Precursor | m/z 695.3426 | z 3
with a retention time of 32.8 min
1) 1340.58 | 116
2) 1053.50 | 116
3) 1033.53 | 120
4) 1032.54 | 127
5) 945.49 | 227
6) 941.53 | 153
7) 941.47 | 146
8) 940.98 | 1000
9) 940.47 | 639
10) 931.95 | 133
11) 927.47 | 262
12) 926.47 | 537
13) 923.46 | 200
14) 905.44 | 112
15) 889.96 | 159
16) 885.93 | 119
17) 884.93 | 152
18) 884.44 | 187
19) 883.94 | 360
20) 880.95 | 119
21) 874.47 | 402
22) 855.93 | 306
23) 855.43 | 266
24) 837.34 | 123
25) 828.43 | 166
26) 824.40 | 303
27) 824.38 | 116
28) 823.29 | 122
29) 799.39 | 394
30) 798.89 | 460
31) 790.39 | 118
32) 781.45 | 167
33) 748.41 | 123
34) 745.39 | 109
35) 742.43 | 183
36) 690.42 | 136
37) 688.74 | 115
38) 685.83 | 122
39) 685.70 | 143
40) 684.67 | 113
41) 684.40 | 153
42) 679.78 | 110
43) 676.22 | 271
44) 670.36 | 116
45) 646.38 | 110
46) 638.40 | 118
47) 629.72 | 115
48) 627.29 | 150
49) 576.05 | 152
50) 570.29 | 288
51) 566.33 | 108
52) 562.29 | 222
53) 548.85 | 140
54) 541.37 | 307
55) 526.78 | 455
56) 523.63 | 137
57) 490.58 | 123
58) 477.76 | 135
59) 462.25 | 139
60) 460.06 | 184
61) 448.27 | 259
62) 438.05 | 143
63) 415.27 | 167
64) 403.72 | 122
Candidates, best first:
  NIIHGSDSVESAEKEIGLW	0.90
Intensity explained: 31%; Bonds covered: 10 of 18; Source protein: Nucleoside diphosphate kinase A (NME1, P15531); Species: Homo sapiens
Peak labels: 745.39 -> y6 | 874.47 -> y7 | 945.49 -> y8 | 1032.54 -> y9 | 824.40 -> b8 | 923.46 -> b9 | 462.25 -> b9++ | 526.78 -> b10++ | 570.29 -> b11++ | 670.36 -> b13++ | 798.89 -> b15++ | 855.43 -> b16++ | 883.94 -> b17++ | 940.47 -> b18++

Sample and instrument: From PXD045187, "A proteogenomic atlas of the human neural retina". The sample material stems from Homo sapiens. Proteins were digested with chymotrypsin. Data were collected on timsTOF Pro 2. Low-resolution MS/MS; allow 0.5 m/z on fragment masses.